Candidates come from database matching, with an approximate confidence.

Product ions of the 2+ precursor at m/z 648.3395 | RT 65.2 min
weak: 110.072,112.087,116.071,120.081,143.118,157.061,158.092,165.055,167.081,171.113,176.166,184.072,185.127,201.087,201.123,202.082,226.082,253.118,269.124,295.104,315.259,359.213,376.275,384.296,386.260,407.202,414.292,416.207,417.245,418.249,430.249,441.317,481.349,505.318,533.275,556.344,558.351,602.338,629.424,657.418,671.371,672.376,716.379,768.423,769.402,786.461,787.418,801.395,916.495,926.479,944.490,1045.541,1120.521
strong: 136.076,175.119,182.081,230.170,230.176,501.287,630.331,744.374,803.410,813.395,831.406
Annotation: Imm-Y at 136.076; VA-CO internal at 143.118; VA internal at 171.113; y1 at 182.081; NS-H2O internal at 184.072; AE internal at 201.087; SL internal at 201.123; NS internal at 202.082; whole tag at 230.170; y2 at 253.118; b1 at 359.213; b2 at 430.249; b3 at 501.287; a4 at 602.338; b4 at 630.331; a5 at 716.379; b5 at 744.374; a6 at 803.410; b6-H2O at 813.395; b6 at 831.406; a7 at 916.495; b7-H2O at 926.479; b7 at 944.490
Leading candidate: (+229.16)-EAAENSLVAY
Confidence in the match: firm, 99%
Theoretical neutral mass: 1294.6608 Da | Precursor mass error: +2.8 ppm | Share of listed intensity explained: 64% | Protein: 14-3-3 protein epsilon (YWHAE, P62258) | Taxon: Homo sapiens | Measured neutral mass: 1294.664 Da | Residues the ladder does not order: none

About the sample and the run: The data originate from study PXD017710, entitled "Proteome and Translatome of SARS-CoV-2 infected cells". Material from Homo sapiens was analysed. The sample: run type: fraction series; material: cells; fraction: 1. Protease for the digest: trypsin. Fragmentation was carried out by HCD, with Q Exactive HF as the instrument.